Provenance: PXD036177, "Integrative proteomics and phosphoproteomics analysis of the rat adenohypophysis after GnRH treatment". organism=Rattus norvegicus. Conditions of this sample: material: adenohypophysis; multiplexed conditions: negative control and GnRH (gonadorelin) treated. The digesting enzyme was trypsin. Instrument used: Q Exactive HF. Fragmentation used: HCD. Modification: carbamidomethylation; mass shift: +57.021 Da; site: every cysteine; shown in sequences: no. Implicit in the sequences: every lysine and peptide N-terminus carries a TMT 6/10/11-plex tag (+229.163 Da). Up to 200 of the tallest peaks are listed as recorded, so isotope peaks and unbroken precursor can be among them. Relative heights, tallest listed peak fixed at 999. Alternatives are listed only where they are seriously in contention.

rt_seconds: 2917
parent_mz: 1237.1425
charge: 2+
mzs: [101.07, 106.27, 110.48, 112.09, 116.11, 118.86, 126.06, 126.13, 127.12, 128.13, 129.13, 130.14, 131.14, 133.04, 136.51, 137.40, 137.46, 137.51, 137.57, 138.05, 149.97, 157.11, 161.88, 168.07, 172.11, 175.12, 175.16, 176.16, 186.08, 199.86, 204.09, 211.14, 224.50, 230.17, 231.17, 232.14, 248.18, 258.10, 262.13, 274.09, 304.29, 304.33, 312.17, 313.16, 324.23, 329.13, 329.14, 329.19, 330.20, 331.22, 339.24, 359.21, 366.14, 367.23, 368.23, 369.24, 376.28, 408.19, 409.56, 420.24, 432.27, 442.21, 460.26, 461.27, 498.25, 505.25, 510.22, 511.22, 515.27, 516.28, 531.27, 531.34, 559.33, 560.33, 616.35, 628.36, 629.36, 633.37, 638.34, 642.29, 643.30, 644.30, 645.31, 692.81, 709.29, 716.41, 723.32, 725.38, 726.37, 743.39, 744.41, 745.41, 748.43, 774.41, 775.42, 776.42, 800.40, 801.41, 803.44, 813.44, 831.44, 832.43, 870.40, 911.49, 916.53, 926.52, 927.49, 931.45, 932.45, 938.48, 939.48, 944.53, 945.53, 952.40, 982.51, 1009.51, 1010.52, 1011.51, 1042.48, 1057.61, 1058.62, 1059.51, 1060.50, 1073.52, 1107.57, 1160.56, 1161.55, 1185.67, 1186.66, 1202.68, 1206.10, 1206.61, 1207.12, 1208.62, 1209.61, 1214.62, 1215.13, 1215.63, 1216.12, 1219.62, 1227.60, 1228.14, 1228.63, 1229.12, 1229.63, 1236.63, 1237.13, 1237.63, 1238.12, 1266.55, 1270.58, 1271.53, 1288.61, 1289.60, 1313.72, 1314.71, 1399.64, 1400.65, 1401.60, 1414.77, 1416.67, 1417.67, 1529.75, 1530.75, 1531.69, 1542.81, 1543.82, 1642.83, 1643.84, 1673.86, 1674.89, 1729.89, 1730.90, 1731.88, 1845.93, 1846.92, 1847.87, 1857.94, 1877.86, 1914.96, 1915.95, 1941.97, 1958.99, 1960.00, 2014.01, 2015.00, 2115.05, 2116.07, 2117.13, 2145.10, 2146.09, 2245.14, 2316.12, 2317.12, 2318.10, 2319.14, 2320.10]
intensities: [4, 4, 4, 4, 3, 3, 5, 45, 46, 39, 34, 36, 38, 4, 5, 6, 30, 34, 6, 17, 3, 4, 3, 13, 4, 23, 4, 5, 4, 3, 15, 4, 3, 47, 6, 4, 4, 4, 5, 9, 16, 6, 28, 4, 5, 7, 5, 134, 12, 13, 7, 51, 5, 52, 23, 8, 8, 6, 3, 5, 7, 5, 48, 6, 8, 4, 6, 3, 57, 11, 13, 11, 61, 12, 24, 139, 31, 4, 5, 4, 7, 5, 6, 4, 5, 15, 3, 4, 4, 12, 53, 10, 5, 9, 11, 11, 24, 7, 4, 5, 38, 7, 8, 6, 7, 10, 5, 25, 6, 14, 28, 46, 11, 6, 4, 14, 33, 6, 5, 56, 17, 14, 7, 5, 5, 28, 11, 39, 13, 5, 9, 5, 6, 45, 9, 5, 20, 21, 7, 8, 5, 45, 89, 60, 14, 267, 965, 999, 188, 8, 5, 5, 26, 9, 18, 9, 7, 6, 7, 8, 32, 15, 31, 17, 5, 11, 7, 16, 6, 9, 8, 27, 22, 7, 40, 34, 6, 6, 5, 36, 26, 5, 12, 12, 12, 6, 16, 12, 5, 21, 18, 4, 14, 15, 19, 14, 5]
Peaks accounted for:
m/z 175.12: y1 +R
m/z 232.14: y2 +G
m/z 329.19: y3 +P
m/z 515.27: y4 +W
m/z 628.36: y5 +I
m/z 743.39: y6 +D
m/z 800.40: y7 +G
m/z 931.45: y8 +M
m/z 1059.51: y9 +Q
m/z 1160.56: y10 +T
m/z 1288.61: y11 +Q
m/z 1416.67: y12 +Q
m/z 1529.75: y13 +L
m/z 1642.83: y14 +L
m/z 1729.89: y15 +S
m/z 1857.94: y16 +Q
m/z 1914.96: y17 +G
m/z 2014.01: y18 +V
m/z 2115.05: y19 +T
m/z 359.21: b1 +E
m/z 460.26: b2 +T
m/z 559.33: b3 +V
m/z 616.35: b4 +G
m/z 744.41: b5 +Q
m/z 831.44: b6 +S
m/z 944.53: b7 +L
m/z 1057.61: b8 +L
m/z 1185.67: b9 +Q
m/z 1313.72: b10 +Q
m/z 1414.77: b11 +T
m/z 1542.81: b12 +Q
m/z 1673.86: b13 +M
m/z 1845.93: b15 +GD
m/z 1958.99: b16 +I
m/z 2145.10: b17 +W
m/z 157.11: y1-18
m/z 312.17: y3-17
m/z 498.25: y4-17
m/z 725.38: y6-18
m/z 726.37: y6-17
m/z 1042.48: y9-17
m/z 1270.58: y11-18
m/z 1399.64: y12-17
m/z 813.44: b6-18
m/z 926.52: b7-18
m/z 927.49: b7-17
m/z 1941.97: b16-17
m/z 331.22: a1
m/z 432.27: a2
m/z 531.34: a3
m/z 716.41: a5
m/z 916.53: a7
m/z 1228.14: prec-18^2
m/z 1228.63: prec-17^2
m/z 101.07: immonium Q
m/z 112.09: immonium R-17
m/z 230.17: intact tag
m/z 126.13: tag reporter
m/z 127.12: tag reporter
m/z 128.13: tag reporter
m/z 129.13: tag reporter
m/z 130.14: tag reporter
m/z 131.14: tag reporter
m/z 231.17: intact tag iso1
m/z 330.20: y3 iso1
m/z 461.27: b2 iso1
m/z 516.28: y4 iso1
m/z 560.33: b3 iso1
m/z 629.36: y5 iso1
m/z 745.41: b5 iso1
m/z 801.41: y7 iso1
m/z 932.45: y8 iso1
m/z 945.53: b7 iso1
m/z 1058.62: b8 iso1
m/z 1161.55: y10 iso1
m/z 1186.66: b9 iso1
m/z 1400.65: y12-17 iso1
m/z 1417.67: y12 iso1
m/z 1530.75: y13 iso1
m/z 1543.82: b12 iso1
m/z 1643.84: y14 iso1
m/z 1730.90: y15 iso1
m/z 1846.92: b15 iso1
m/z 1915.95: y17 iso1
m/z 1960.00: b16 iso1
m/z 2146.09: b17 iso1
Ranking:
  ETVGQSLLQQTQMGDIWPGR (confidence 0.99)
Precursor mass error: +2.8 ppm; Share of listed intensity explained: 38%; Backbone bonds with an ion: 19 of 19; Protein: Synaptotagmin-like protein 4 (Sytl4, Q8VHQ7); Species: Rattus norvegicus; Order not fixed by the main ion series: none